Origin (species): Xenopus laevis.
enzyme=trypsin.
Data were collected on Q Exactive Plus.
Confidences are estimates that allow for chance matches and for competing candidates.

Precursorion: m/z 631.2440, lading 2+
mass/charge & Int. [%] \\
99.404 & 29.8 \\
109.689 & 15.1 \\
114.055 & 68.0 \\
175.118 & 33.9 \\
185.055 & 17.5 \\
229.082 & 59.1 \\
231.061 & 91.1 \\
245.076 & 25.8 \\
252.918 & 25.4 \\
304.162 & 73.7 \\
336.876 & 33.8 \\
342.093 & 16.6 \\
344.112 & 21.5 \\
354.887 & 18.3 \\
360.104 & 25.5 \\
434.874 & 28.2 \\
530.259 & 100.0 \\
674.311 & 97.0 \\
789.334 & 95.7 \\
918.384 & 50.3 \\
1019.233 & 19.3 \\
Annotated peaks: 175.118 y1 | 304.162 y2 | 530.259 y4 | 674.311 y6 | 789.334 y7 | 918.384 y8 | 114.055 b1 | 229.082 b2 | 344.112 b3 | 231.061 internal DD | 245.076 internal DE | 342.093 internal DDE-H2O | 360.104 internal DDE
Top hit: (+42.01)-ADDEDGSPEER (99%)
Calculated monoisotopic mass: 1260.4742 Da; Backbone bonds with an ion: 8 of 10; Stretches of unproven order: G6-S7, P8-E9